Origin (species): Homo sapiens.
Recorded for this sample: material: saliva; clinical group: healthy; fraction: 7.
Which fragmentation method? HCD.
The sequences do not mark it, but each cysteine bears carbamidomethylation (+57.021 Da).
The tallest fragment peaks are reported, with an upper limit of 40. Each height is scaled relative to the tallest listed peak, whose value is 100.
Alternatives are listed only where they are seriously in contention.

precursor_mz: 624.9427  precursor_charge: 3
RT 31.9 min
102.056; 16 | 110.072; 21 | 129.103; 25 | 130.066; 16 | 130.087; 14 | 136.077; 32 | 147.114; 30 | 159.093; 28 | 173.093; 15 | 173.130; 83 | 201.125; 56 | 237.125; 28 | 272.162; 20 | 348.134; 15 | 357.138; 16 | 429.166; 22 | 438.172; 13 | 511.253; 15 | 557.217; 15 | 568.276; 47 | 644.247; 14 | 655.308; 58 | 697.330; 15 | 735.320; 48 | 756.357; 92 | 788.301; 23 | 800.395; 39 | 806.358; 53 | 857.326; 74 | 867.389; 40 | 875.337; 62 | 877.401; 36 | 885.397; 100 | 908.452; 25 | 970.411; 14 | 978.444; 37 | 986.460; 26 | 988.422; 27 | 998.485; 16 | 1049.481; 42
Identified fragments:
147.114  y1 +K
511.253  y5
568.276  y6 +G
655.308  y7 +S
756.357  y8 +T
885.397  y9 +Q[+0.9840]
998.485  y10 +I
557.217  b6
644.247  b7 +S
788.301  b9 +SG
875.337  b10 +S
438.172  b10^2
988.422  b11 +I
129.103  y1-H2O
130.087  y1-NH3
867.389  y9-H2O
357.138  b8-H2O^2
857.326  b10-H2O
429.166  b10-H2O^2
970.411  b11-H2O
110.072  Imm-H
136.077  Imm-Y
Assignment: HSGMGSSSGSIQ[+0.9840]TSGGSGYK [firm, 99%]
Mods: deamidation on Q12
Formula: C74H117N23O32S
Monoisotopic mass: 1871.7956 Da
Error: +5.7 ppm
Explained intensity: 56%
Protein match: Keratin, type II cytoskeletal 2 oral (KRT76, Q01546)
Position in protein: 595-614
Stretches of unproven order: H1-S6, S8-G9, G16-Y19
Likely interfering peptide: SLATAAGSEDAEK, 2+, precursor 625.30. Ions: b2 201.125, b3 272.162, y7 735.320, y8 806.358, y9 877.401, y10 978.444, y11 1049.481